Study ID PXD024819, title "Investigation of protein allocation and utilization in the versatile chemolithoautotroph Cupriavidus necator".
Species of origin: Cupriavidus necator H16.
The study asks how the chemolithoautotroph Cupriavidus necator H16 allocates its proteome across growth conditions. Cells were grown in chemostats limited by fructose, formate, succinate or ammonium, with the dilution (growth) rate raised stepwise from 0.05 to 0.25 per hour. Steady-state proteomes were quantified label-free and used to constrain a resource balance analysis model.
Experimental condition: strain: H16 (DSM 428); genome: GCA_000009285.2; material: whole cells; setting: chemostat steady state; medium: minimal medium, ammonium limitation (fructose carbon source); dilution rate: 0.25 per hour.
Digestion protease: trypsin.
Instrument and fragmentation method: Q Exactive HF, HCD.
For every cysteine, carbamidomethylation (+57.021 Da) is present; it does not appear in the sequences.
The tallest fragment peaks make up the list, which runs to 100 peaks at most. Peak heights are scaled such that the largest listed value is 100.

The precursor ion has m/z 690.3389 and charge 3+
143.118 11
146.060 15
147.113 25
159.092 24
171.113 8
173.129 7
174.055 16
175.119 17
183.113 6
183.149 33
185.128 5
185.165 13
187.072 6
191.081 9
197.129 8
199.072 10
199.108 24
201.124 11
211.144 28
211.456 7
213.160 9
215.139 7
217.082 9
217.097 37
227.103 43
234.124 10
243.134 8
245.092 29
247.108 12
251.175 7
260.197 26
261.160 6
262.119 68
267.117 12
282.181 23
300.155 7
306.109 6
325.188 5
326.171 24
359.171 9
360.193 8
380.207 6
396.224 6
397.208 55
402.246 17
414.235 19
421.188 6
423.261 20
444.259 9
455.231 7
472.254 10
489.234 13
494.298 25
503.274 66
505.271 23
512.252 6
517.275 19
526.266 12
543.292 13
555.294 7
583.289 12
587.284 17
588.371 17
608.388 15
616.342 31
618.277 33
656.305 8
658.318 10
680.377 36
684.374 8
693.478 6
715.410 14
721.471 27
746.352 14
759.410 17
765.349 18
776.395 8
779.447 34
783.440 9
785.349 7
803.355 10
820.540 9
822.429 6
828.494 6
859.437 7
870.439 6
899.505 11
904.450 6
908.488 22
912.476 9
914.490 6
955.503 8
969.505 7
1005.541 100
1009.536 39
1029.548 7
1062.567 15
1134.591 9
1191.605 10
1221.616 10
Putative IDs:
#1 FNPLADW(+3.99)SEPEVWAYLK (90%)
Chemical formula: C99H137N21O28
Intensity explained: 46%
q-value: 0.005
From protein: Adenosine 5'-phosphosulfate reductase (cysH, Q0K7E8)
Position in protein: 195-211
Observed mass: 2067.995 Da
Residues whose order the peaks leave open: F1-N2
Peak identities: y1 at 147.113, immonium W at 159.092, a2 at 234.124, b2-NH3 at 245.092, y2 at 260.197, b2 at 262.119, PLA internal at 282.181, LAD internal at 300.155, NPL internal at 325.188, PEV internal at 326.171, b3 at 359.171, NPLA internal at 396.224, PLAD internal at 397.208, WAY internal at 421.188, y3 at 423.261, a4 at 444.259, b4-NH3 at 455.231, b4 at 472.254, y4 at 494.298, y8^2 at 503.274, PEVW internal at 512.252, b5-NH3 at 526.266, b5 at 543.292, PEVWA internal at 583.289, PLADW(+3.99) internal at 587.284, b6 at 658.318, y5 at 680.377, PEVWAY internal at 746.352, y6 at 779.447, y15^2 at 904.450, y7 at 908.488, y8 at 1005.541, y9 at 1134.591, y10 at 1221.616